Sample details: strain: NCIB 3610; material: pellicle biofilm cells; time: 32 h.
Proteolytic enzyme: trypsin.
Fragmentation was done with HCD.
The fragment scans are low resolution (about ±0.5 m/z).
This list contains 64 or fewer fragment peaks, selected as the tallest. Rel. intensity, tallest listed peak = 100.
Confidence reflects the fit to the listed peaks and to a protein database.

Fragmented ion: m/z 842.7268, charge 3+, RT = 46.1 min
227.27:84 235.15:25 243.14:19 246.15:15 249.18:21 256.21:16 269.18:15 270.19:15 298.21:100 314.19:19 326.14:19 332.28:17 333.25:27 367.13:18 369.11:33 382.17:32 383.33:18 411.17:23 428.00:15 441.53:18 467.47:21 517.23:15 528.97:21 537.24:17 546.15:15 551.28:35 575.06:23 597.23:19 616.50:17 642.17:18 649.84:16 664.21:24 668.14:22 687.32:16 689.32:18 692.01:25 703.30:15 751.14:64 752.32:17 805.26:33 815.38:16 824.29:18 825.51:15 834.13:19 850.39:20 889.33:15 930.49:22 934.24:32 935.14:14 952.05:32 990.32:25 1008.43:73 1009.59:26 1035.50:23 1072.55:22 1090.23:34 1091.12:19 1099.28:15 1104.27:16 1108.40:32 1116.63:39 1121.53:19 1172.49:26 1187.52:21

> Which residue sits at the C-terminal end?
K (lysine).

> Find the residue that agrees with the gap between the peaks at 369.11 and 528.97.
The peaks are 159.86 apart, matching cysteine (C) with carbamidomethylation with residue mass 160.03.

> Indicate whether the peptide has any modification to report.
Yes. Modification(s): carbamidomethylation on C1 and carbamidomethylation on C4.

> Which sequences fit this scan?
C(cam)AHC(cam)YLESSPEALGTVSIEQFK
Assignment confidence: 99%

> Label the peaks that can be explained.
369.11 [b3]; 528.97 [b4]; 551.28 [y4]; 597.23 [y11^2]; 664.21 [y5]; 668.14 [b11^2]; 692.01 [b5]; 703.30 [b12^2]; 751.14 [y6]; 752.32 [y6 isotope]; 805.26 [b6]; 850.39 [y7]; 934.24 [b7]; 935.14 [b7 isotope]; 1008.43 [y9]; 1009.59 [y9 isotope]; 1090.23 [b9-H2O]; 1091.12 [b9-H2O isotope]; 1108.40 [b9]; 1116.63 [b20^2]; 1121.53 [y10]

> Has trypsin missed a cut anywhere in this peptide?
No, none.

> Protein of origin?
Antilisterial bacteriocin subtilosin biosynthesis protein AlbA (albA, P71011), residues 133 to 154.

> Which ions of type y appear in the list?
y4, y5, y6, y7, y9, y10 and y11.